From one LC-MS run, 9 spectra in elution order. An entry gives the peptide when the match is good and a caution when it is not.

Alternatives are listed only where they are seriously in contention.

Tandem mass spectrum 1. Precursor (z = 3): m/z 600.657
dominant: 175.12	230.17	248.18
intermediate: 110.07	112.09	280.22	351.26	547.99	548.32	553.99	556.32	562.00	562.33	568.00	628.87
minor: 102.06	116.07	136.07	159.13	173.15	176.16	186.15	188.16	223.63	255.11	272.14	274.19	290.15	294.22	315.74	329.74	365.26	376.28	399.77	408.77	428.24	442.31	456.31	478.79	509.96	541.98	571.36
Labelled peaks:
m/z 102.06: imm. E
m/z 112.09: imm. R-NH3
m/z 175.12: y1
m/z 223.63: y3^2
m/z 230.17: intact tag
m/z 272.14: y2-H2O
m/z 290.15: y2
m/z 294.22: b1^2
m/z 329.74: b2^2
m/z 365.26: b3^2
m/z 399.77: b4-H3PO4^2
m/z 428.24: y3-H2O
m/z 456.31: b5-H3PO4^2
m/z 568.00: p-H3PO4^3
m/z 571.36: b7-H3PO4^2
m/z 628.87: b8-H3PO4^2
Call: [+229.1629]-K[+229.1629]AAS[+79.9663]LTEDRDR
Chance of being right: 0.80
Not ruled out: [+229.1629]-K[+229.1629]AASLT[+79.9663]EDRDR 0.20
Localization is not certain.
Neutral mass: 1798.949 Da

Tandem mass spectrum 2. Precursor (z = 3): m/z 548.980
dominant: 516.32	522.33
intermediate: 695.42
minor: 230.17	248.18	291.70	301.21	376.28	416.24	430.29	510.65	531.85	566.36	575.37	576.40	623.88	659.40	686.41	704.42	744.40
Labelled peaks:
m/z 230.17: intact tag
m/z 301.21: b1
m/z 376.28: y1
m/z 416.24: b2
m/z 516.32: p-H3PO4^3
m/z 531.85: y5^2
m/z 566.36: y6-H3PO4^2
m/z 576.40: y3
m/z 623.88: y7-H3PO4^2
Call: [+229.1629]-ADS[+79.9663]K[+229.1629]ESLK[+229.1629]
Chance of being right: 0.80
Not ruled out: none
Neutral mass: 1643.918 Da

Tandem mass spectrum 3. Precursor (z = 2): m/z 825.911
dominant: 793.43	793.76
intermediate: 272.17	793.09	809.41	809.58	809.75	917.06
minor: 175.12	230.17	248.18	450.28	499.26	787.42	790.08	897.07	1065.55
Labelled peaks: none made
Call: unassigned
Neutral mass: 1649.807 Da

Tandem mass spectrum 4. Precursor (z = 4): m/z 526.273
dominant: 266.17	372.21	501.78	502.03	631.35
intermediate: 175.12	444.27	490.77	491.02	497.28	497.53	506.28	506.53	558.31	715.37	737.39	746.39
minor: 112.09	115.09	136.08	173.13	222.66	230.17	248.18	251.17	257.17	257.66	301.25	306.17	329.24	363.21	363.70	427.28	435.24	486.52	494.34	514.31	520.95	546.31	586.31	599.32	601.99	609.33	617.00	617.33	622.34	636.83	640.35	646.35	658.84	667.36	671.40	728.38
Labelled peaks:
m/z 112.09: imm. R-NH3
m/z 136.08: imm. Y
m/z 175.12: y1
m/z 222.66: y3^2
m/z 230.17: intact tag
m/z 257.17: y4-H2O^2
m/z 257.66: y4-NH3^2
m/z 266.17: y4^2
m/z 301.25: a1
m/z 329.24: b1
m/z 363.21: y6-H2O^2
m/z 363.70: y6-NH3^2
m/z 372.21: y6^2
m/z 427.28: y3-NH3
m/z 444.27: b2
m/z 501.78: p-H3PO4^4
m/z 502.03: p-H3PO4^4 M+1
m/z 514.31: y4-NH3
m/z 546.31: b7^2
m/z 558.31: b3
m/z 631.35: b9-H3PO4^2
m/z 667.36: y11-H3PO4^2
m/z 671.40: b4
m/z 737.39: b11-H3PO4^2
Call: [+229.1629]-VDNLTYRTS[+79.9663]PDSLRR
Chance of being right: 0.95
Not ruled out: none
Neutral mass: 2101.063 Da

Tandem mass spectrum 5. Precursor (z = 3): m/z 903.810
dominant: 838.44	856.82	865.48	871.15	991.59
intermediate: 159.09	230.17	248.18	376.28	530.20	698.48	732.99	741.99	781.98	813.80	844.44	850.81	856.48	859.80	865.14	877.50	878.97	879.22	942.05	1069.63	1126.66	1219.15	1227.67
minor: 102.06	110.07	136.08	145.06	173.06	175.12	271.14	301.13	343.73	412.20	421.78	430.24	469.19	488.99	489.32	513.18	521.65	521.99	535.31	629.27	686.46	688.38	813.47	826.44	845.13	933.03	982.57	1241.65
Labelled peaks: none made
Call: unidentified
Neutral mass: 2708.408 Da

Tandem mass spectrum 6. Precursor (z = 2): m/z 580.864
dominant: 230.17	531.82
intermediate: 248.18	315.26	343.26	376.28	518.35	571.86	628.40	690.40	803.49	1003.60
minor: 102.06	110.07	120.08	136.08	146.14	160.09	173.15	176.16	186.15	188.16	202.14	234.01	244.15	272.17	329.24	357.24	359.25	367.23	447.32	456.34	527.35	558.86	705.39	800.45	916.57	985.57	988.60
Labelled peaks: none made
Call: no peptide assigned
Neutral mass: 1159.713 Da

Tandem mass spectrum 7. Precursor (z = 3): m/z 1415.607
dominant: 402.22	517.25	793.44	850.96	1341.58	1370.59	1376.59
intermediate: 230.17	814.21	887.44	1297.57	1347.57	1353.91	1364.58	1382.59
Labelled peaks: none made
Call: no reliable match
Neutral mass: 4243.799 Da

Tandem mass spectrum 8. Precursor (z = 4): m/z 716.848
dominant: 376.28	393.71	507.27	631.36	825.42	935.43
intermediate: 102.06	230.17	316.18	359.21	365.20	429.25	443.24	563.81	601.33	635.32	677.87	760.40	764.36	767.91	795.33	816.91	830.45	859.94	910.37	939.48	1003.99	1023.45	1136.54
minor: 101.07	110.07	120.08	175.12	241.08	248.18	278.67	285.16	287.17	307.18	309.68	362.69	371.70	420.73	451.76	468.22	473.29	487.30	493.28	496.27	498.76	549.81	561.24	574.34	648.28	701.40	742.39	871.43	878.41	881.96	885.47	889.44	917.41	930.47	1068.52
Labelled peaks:
m/z 102.06: imm. E
m/z 120.08: imm. F
m/z 230.17: intact tag
m/z 285.16: internal NGL
m/z 316.18: y4-H3PO4^2
m/z 359.21: b1
m/z 376.28: y1
m/z 473.29: internal K[+229.1629]D
m/z 487.30: y2-H2O
m/z 574.34: y3-H3PO4
m/z 631.36: y4-H3PO4
m/z 635.32: b3
m/z 760.40: y5-H3PO4
m/z 764.36: b4
m/z 767.91: b9^2
m/z 816.91: b10-NH3^2
m/z 825.42: b10^2
m/z 859.94: y11-H3PO4^2
m/z 878.41: b5
m/z 881.96: b11^2
m/z 889.44: y6-H3PO4
m/z 917.41: b6-H2O
m/z 930.47: b12-H2O^2
m/z 935.43: b6
m/z 939.48: b12^2
m/z 1003.99: b13^2
m/z 1068.52: b14^2
Call: [+229.1629]-EFEENGLEK[+229.1629]DLDEEGS[+79.9663]EK[+229.1629]
Chance of being right: 0.99
Not ruled out: none
Neutral mass: 2863.363 Da

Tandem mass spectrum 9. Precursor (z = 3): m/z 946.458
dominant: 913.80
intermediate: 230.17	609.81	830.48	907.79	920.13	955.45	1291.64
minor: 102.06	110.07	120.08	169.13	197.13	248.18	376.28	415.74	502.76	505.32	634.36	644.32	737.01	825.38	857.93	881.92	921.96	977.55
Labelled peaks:
m/z 102.06: imm. E
m/z 120.08: imm. F
m/z 169.13: internal PV-CO
m/z 197.13: internal PV
m/z 230.17: intact tag
m/z 376.28: y1
m/z 415.74: y5^2
m/z 502.76: b7^2
m/z 505.32: y2
m/z 609.81: b9^2
m/z 634.36: y3
m/z 644.32: b10-H3PO4^2
m/z 825.38: b13-H3PO4^2
m/z 830.48: y5
m/z 881.92: b14-H3PO4^2
m/z 913.80: p-H3PO4^3
m/z 955.45: b15-H3PO4^2
m/z 977.55: y6
Call: [+229.1629]-GSC[+57.0215]NLSRVDS[+79.9663]TTC[+57.0215]LFPVEEK[+229.1629]
Chance of being right: 0.85
Not ruled out: none
Neutral mass: 2836.352 Da

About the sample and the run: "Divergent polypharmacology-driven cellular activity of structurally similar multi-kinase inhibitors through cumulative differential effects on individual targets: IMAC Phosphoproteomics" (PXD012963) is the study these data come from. This sample is of Homo sapiens origin. The sample: strain: NCI-H1155; material: cells; health: lung cancer cell line; dose: 1 µM; time: 3 h; extract: IMAC phosphopeptide enrichment; tmt channels: DMSO vehicle, foretinib, cabozantinib (duplicates each). enzyme=trypsin. Recorded on Q Exactive.